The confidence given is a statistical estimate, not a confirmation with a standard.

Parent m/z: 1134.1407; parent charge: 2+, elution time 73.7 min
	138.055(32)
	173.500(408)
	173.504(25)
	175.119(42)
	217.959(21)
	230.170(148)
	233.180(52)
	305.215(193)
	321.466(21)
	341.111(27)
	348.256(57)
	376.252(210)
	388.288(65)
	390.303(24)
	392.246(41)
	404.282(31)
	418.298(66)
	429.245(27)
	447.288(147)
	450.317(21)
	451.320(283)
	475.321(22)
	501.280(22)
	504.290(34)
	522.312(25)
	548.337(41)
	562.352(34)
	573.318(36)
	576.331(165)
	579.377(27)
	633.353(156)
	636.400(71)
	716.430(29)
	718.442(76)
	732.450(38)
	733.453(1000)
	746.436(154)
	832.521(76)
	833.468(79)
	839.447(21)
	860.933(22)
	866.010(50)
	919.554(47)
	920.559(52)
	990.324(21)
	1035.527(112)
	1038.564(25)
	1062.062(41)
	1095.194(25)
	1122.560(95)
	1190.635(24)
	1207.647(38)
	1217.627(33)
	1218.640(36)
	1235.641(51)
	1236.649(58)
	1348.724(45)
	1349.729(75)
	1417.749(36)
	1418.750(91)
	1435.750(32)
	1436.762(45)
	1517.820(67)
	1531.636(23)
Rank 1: [TMTpro]-AAEGISSDSLLSVPGQK[TMTpro] [secure, 99%]
Modifications: a TMTpro tag on the N-terminus and a TMTpro tag on K17
Monoisotopic mass: 2266.2666 Da
Cleavages seen: 15 of 16
From protein: Dmx-like 2 (Dmxl2, F1M3W5)
Order not shown by the fragments: S7-D8
Peak labels:
733.453: y4+
451.320: y1+
376.252: b1+
305.215: intact tag
576.331: b3+
633.353: b4+
746.436: b5+
447.288: b2+
1035.527: b8+
1122.560: b9+
833.468: b6+
832.521: y5+
718.442: a5+
636.400: y3+
1236.649: b10+ M+1
348.256: a1+
920.559: y6+ M+1
1235.641: b10+
919.554: y6+
1348.724: b11+
1436.762: b12+ M+1
548.337: a3+
1207.647: a10+
1218.640: b10-H2O+ M+1
1417.749: b12-H2O+
562.352: y2-NH3+
1217.627: b10-H2O+
1435.750: b12+
716.430: y4-NH3+
579.377: y2+

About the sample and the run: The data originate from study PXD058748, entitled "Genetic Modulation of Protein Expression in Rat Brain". The origin of the sample is Rattus norvegicus. Digested with trypsin. MS2 spectra: HCD, acquired on Orbitrap Fusion.